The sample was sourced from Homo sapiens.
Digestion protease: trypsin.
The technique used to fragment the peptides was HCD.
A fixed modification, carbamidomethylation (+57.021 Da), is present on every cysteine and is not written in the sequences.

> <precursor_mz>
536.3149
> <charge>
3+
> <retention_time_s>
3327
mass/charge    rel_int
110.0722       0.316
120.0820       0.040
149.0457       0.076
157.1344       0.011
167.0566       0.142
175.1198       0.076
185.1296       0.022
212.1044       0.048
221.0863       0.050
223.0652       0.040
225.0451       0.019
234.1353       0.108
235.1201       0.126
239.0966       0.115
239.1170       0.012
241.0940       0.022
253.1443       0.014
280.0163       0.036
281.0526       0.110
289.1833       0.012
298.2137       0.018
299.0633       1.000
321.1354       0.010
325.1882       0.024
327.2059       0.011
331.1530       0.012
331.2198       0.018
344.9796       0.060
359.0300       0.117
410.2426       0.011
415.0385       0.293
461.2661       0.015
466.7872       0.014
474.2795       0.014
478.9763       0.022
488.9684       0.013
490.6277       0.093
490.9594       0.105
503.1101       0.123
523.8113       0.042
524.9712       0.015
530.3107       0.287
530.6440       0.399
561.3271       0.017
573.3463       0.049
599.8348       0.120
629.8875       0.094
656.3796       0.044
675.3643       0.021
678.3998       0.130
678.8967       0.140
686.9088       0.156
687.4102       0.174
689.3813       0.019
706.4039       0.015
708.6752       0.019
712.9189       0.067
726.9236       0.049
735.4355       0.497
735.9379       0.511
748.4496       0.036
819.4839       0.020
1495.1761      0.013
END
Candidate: HPNLVNLIEVFRR 70% or HPNLVNLLEVFRR 25%
Leucine and isoleucine cannot be told apart here.
Observed mass: 1605.923 Da
Fragment matches for the leading candidate: {"735.9379": "y(12)^2+ 13C", "735.4355": "y(12)^2+", "530.6440": "precursor-H2O^3+ 13C", "110.0722": "imm(H)", "530.3107": "precursor-H2O^3+", "687.4102": "y(11)^2+ 13C", "686.9088": "y(11)^2+", "678.8967": "y(11)-NH3^2+ 13C", "678.3998": "y(11)-NH3^2+", "235.1201": "b(2)", "490.9594": "y(12)^3+ 13C", "629.8875": "y(10)^2+", "490.6277": "y(12)^3+", "175.1198": "y(1)", "573.3463": "y(9)^2+", "726.9236": "y(12)-NH3^2+", "523.8113": "y(8)^2+", "120.0820": "imm(F)", "325.1882": "internal PNL", "675.3643": "b(6)", "819.4839": "y(6)", "689.3813": "y(5)-NH3", "331.2198": "y(2)", "706.4039": "y(5)", "461.2661": "y(3)-NH3", "466.7872": "y(7)^2+", "331.1530": "b(3)-H2O", "289.1833": "y(4)^2+", "410.2426": "y(6)^2+", "327.2059": "internal NLV"}